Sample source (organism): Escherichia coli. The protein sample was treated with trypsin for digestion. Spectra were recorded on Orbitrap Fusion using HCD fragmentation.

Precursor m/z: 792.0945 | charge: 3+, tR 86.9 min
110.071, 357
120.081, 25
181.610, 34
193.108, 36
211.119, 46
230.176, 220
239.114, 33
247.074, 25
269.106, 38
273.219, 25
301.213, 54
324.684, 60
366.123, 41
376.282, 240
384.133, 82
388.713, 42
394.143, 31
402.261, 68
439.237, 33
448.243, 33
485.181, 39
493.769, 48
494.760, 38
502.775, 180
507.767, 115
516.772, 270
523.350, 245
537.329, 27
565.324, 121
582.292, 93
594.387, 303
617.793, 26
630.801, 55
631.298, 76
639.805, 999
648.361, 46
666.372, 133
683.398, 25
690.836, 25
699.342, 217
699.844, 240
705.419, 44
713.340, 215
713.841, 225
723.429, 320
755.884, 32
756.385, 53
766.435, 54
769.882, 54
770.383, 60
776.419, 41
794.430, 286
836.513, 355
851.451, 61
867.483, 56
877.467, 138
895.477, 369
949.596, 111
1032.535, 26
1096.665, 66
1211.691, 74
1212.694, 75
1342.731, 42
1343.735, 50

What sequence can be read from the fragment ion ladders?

Precursor m/z 792.0945 at 3+ works out to 2373.262 Da neutral mass.

y ions: C-terminus first, starting mass water plus a proton (19.018):
y1 376.282: +357.264 = K(+229.16)
y2 523.350: +147.068 = F
y3 594.387: +71.037 = A
y4 723.429: +129.042 = E
y5 836.513: +113.084 = L/I
y6 949.596: +113.083 = L/I
y7 1096.665: +147.069 = F
y8 1211.691: +115.026 = D
y9 1342.731: +131.040 = M
Going from the last y ion to the whole peptide (MH+): 1031.54 = a gap that this step does not resolve

b series read N-terminus first; origin at a proton (1.007):
b1 301.213: +300.206 = A with the terminal +229.16
b2 402.261: +101.048 = T
b3 565.324: +163.063 = Y
b4 666.372: +101.048 = T
b5 794.430: +128.058 = Q
b6 895.477: +101.047 = T
b7 1032.535: +137.058 = H

The peptide comes out as (+229.16)-ATYTQTHMDFIIEAFK(+229.16), calculated mass 2373.244 Da. The steps do not tell L from I, so the letters chosen there are not shown by the ladders.

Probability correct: 99%
Interpreted peaks: 110.071 imm H, 120.081 imm F, 211.119 int(TH-CO), 239.114 int(TH), 247.074 int(MD), 269.106 int(HM), 273.219 a_1, 301.213 b_1, 376.282 y_1, 384.133 int(HMD), 394.143 int(MDF), 402.261 b_2, 485.181 int(THMD), 507.767 b_7-H2O^2+, 516.772 b_7^2+, 523.350 y_2, 537.329 a_3, 565.324 b_3, 582.292 b_8^2+, 594.387 y_3, 630.801 b_9-H2O^2+, 631.298 b_9-NH3^2+, 639.805 b_9^2+, 648.361 b_4-H2O, 666.372 b_4, 705.419 y_4-H2O, 713.340 b_10^2+, 713.841 b_10^2+ M+1, 723.429 y_4, 766.435 a_5, 769.882 b_11^2+, 770.383 b_11^2+ M+1, 776.419 b_5-H2O, 794.430 b_5, 836.513 y_5, 867.483 a_6, 877.467 b_6-H2O, 895.477 b_6, 949.596 y_6, 1032.535 b_7, 1096.665 y_7, 1211.691 y_8, 1212.694 y_8 M+1, 1342.731 y_9, 1343.735 y_9 M+1